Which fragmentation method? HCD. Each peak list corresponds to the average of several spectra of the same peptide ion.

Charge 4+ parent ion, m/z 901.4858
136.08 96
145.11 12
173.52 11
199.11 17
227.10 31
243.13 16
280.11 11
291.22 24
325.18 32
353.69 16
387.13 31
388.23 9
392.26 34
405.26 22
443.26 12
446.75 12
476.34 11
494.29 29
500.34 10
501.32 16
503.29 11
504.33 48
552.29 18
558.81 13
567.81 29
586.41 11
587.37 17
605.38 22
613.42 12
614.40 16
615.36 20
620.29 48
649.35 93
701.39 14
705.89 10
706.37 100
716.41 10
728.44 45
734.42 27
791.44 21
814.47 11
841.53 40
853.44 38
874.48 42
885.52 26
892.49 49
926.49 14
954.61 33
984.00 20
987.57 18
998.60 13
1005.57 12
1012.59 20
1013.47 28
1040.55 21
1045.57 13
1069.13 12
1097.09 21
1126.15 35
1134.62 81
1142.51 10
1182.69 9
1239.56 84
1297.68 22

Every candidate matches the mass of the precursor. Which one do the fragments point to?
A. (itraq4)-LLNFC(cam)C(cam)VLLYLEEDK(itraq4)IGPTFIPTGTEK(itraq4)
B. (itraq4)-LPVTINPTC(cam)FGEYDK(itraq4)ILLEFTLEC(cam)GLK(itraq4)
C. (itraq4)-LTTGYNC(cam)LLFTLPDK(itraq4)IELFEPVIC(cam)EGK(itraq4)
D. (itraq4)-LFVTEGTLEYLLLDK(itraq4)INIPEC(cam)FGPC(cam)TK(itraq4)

Option D.

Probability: 99%
Fragment ions: 136.08 [imm(Y)]; 145.11 [cleaved tag]; 199.11 [internal PE-CO]; 227.10 [internal PE]; 243.13 [internal LE]; 291.22 [y1]; 325.18 [y4²⁺]; 353.69 [y5²⁺]; 387.13 [internal PEC(cam)]; 388.23 [internal DK(itraq4)]; 392.26 [y2]; 405.26 [b2]; 476.34 [a3]; 500.34 [internal K(itraq4)IN]; 501.32 [internal LDK(itraq4)]; 504.33 [b3]; 552.29 [y3]; 587.37 [b4-H2O]; 605.38 [b4]; 613.42 [internal K(itraq4)INI]; 614.40 [internal LLDK(itraq4)]; 615.36 [internal DK(itraq4)IN]; 620.29 [y9²⁺]; 649.35 [y4]; 706.37 [y5]; 716.41 [b5-H2O]; 734.42 [b5]; 791.44 [b6]; 853.44 [y6]; 874.48 [b7-H2O]; 892.49 [b7]; 926.49 [y13²⁺]; 984.00 [y14²⁺]; 987.57 [b8-H2O]; 1005.57 [b8]; 1012.59 [b15²⁺]; 1013.47 [y7]; 1040.55 [y15²⁺]; 1069.13 [b16²⁺]; 1097.09 [y16²⁺]; 1126.15 [b17²⁺]; 1134.62 [b9]; 1142.51 [y8]; 1182.69 [b18²⁺]; 1239.56 [y9]; 1297.68 [b10]